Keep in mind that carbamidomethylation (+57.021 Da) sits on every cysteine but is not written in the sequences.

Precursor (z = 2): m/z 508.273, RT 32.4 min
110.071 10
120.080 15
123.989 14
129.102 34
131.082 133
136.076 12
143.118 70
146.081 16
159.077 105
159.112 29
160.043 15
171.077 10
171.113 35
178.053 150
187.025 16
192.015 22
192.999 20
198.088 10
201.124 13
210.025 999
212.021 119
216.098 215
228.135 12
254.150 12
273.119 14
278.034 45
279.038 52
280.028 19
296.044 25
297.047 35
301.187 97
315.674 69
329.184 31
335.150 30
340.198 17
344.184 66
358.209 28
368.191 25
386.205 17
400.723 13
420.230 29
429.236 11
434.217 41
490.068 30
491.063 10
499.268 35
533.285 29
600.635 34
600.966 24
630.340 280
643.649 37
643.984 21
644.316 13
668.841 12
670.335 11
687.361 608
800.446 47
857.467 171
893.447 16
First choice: SAGLGPVVRC, 0.99
Elemental formula: C42H74N14O13S
Calculated monoisotopic mass: 1014.5280 Da
Intensity explained: 53%
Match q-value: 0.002
Protein: Insulin-like growth factor-binding protein 3 (IGFBP3, P17936)
Residues: 31-40
Taxon: Homo sapiens
Order not shown by the fragments: S1-A2, R9-C10
Fragment annotation: 687.361 is y6, 630.340 is y5, 216.098 is b3, 857.467 is y8, 131.082 is a2, 159.077 is b2, 301.187 is a4, 143.118 is internal GL-CO, 315.674 is y5++, 344.184 is y6++, 800.446 is y7, 434.217 is y3, 499.268 is precursor-H2O++, 171.113 is internal GL, 329.184 is b4, 335.150 is y2, 533.285 is y4, 358.209 is a5, 368.191 is b5-H2O, 386.205 is b5, 400.723 is y7++, 228.135 is internal GLG, 254.150 is internal GPV, 429.236 is y8++, 670.335 is y6-NH3, 198.088 is b3-H2O

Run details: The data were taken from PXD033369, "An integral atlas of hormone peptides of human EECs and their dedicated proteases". The sample was taken from Homo sapiens. Sample conditions: genotype: wild type. These peptides were analyzed without prior protease digestion. The instrument used was Orbitrap Exploris 480.